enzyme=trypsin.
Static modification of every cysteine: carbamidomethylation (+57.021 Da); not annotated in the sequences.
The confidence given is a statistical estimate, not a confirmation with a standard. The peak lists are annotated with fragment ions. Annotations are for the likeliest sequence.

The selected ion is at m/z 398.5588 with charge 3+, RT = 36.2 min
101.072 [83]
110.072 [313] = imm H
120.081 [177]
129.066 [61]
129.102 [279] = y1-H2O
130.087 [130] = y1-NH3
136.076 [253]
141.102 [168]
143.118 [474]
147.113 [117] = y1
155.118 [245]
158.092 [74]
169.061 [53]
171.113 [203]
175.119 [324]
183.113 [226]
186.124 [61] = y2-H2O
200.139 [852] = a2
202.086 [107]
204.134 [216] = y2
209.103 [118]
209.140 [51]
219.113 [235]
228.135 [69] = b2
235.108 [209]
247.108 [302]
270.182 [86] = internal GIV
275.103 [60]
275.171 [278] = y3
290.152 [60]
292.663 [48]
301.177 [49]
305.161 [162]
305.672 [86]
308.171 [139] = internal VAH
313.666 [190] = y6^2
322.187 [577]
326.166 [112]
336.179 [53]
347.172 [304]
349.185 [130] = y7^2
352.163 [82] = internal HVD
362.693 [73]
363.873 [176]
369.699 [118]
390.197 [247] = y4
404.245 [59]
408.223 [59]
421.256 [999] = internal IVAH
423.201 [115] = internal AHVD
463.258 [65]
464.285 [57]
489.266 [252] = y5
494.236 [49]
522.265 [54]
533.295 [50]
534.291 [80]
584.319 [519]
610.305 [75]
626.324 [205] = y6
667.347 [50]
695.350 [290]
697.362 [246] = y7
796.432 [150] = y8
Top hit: NIGIVAHVDAGK
Assignment confidence: 0.99
Mods: none; Error: -1.5 ppm; Backbone bonds with an ion: 9 of 11; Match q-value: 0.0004; Order not fixed by the main ion series: N1-I2, G3-I4